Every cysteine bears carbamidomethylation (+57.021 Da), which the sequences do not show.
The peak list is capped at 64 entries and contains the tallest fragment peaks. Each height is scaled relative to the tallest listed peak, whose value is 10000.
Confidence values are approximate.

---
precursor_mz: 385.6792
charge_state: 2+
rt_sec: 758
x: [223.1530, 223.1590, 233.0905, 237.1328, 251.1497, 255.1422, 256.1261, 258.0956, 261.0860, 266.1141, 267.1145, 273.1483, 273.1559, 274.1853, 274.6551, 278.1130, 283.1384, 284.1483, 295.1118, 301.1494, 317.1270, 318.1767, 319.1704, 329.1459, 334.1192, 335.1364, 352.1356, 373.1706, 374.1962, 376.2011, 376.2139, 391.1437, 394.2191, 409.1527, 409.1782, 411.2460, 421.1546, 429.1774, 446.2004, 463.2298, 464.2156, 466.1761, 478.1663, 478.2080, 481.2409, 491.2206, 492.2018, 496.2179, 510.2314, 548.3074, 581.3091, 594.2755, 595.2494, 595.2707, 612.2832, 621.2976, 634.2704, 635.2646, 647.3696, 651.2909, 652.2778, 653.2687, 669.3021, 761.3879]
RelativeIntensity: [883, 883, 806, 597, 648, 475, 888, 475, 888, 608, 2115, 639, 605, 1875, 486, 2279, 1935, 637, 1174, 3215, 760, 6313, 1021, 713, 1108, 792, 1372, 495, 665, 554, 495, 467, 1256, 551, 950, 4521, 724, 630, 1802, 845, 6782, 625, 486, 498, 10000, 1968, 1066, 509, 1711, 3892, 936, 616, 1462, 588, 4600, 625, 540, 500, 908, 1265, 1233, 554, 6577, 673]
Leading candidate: TGMYNGK
Certainty: 0.98
Modifications: none; Molecular formula: C32H51N9O11S; Monoisotopic mass: 769.3429 Da; Error: +1.3 ppm; Explained intensity: 52%; Protein: Large ribosomal subunit protein bL32 (rpmF, B8GW65); Residues whose order the peaks leave open: N5-K7
Assigned peaks:
- int(MY-CO), 267.1145
- int(YN), 278.1130
- int(MY), 295.1118
- y3-NH3, 301.1494
- y3, 318.1767
- int(YNG), 335.1364
- int(GMY), 352.1356
- int(MYN), 409.1527
- y4-H2O, 463.2298
- y4-NH3, 464.2156
- int(GMYN), 466.1761
- y4, 481.2409
- y5-NH3, 595.2494
- y5, 612.2832
- y6-NH3, 652.2778
- y6, 669.3021
Further peaks fit a co-eluting peptide: HLSGDVHHVR, 3+, precursor 386.21. Ions: b2 251.1497, y2 274.1853, y3 411.2460, b5 510.2314, y4 548.3074, y5 647.3696

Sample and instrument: Material from Caulobacter vibrioides NA1000 was analysed. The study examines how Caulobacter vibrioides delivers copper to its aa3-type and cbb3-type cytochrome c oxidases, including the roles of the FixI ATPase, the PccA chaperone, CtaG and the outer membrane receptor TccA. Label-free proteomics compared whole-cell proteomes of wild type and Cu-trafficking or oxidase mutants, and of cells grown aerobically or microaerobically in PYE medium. Sample conditions: strain: NA1000; material: whole cells. Enzymatic digestion was performed using trypsin. The mass spectrometer used for acquisition was timsTOF Pro.